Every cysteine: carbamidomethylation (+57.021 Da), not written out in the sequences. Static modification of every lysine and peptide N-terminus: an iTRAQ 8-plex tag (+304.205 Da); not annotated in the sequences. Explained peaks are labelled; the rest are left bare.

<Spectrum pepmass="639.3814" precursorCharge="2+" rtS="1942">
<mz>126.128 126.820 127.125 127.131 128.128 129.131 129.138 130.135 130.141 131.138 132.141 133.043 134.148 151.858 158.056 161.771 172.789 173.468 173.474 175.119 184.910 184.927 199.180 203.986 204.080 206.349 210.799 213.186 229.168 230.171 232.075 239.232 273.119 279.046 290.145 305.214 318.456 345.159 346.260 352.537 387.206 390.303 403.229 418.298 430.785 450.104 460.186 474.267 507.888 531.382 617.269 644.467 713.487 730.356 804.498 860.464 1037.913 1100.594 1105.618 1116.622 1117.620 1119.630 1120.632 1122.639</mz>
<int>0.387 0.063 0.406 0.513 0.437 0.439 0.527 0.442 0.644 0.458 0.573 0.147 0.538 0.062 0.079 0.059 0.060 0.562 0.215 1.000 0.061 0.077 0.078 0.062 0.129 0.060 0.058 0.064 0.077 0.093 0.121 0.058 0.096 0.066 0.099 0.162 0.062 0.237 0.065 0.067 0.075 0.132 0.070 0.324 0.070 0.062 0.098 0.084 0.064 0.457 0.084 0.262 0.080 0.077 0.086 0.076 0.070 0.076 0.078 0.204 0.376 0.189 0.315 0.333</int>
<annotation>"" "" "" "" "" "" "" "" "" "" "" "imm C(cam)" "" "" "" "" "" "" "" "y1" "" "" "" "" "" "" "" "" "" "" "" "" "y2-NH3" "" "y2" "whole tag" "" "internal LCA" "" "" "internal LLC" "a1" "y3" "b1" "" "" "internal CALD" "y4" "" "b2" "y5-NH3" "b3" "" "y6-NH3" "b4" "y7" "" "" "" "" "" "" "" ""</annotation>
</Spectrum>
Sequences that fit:
1. LLLCALDR (99%)
Molecular formula: C49[13C]7H100N15[15N]O15S; Monoisotopic mass: 1276.7480 Da; Precursor error: +0.2 ppm; Share of listed intensity explained: 27%; Cleavages seen: 7 of 7; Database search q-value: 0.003; Source protein: DNA-directed RNA polymerase II subunit RPB2 (RPB2, P08518); Residues: 385-392; Observed mass: 1276.748 Da; Residues the ladder does not order: none

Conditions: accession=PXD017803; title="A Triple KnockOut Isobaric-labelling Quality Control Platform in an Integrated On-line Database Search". Organism: Saccharomyces cerevisiae. Cleavage enzyme: trypsin. Fragmentation by HCD.